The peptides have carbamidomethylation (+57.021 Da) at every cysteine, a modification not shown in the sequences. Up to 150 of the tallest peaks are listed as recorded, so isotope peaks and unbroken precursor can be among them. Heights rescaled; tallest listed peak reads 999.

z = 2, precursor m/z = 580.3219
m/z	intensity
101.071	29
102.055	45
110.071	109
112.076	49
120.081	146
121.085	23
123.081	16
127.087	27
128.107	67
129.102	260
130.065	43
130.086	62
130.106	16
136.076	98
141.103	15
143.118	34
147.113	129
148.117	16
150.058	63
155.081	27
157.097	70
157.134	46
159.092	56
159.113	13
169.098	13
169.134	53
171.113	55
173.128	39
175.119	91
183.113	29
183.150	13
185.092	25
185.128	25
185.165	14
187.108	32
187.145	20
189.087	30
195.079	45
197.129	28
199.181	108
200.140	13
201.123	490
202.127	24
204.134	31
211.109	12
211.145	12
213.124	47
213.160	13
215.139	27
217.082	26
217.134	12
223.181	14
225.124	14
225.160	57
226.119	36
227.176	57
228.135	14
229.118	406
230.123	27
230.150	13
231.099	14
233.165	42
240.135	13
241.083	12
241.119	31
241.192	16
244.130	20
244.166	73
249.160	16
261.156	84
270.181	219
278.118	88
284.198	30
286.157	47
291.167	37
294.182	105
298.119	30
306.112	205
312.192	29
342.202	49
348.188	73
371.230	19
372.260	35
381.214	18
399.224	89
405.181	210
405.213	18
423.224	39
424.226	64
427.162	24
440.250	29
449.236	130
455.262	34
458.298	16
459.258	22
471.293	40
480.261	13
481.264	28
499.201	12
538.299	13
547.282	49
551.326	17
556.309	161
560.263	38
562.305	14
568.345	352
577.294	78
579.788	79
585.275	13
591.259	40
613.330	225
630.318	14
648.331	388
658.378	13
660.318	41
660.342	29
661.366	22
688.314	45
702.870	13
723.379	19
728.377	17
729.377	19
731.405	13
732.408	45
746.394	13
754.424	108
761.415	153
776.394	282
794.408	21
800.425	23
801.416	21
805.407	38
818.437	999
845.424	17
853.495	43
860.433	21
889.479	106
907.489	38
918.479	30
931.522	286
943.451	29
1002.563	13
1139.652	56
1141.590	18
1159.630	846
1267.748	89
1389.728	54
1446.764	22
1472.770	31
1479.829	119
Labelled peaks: y1 = 147.11, y2 = 204.13, y3 = 291.17, y4 = 348.19, y5 = 449.24, y6 = 577.29, y7 = 648.33, y8 = 761.42, y8^2 = 381.21, y9 = 818.44, y10 = 931.52, b2 = 229.12, b3 = 342.20, b4 = 399.22, y1-18 = 129.10, y1-17 = 130.09, y2-17 = 187.11, y6-17 = 560.26, y7-18 = 630.32, y9-18 = 800.43, y9-17 = 801.42, b2-18 = 211.11, a2 = 201.12, a4 = 371.23, parent = 1159.63, int LIG = 284.20, imm(Q) = 101.07, y1-18 isotope = 130.11, y1 isotope = 148.12, a2 isotope = 202.13, b2 isotope = 230.12
Call: DLIGLAQTGSGK
ID confidence: 0.99
Formula: C49H86N14O18
Error: +4.1 ppm
Share of listed intensity explained: 45%
Neutral mass: 1158.629 Da

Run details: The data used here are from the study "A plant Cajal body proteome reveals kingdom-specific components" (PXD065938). organism=Nicotiana benthamiana. Sample conditions: material: leaf nuclear fractions and isolated Cajal bodies; extract: fluorescence-activated sorted nuclei and particles, crosslink reversed; method: label-free, Orbitrap Exploris 480, top20 HCD; pooled peak list. The digestion used trypsin. Multiply charged fragments may be listed at their singly charged m/z, since the data were charge-deconvoluted.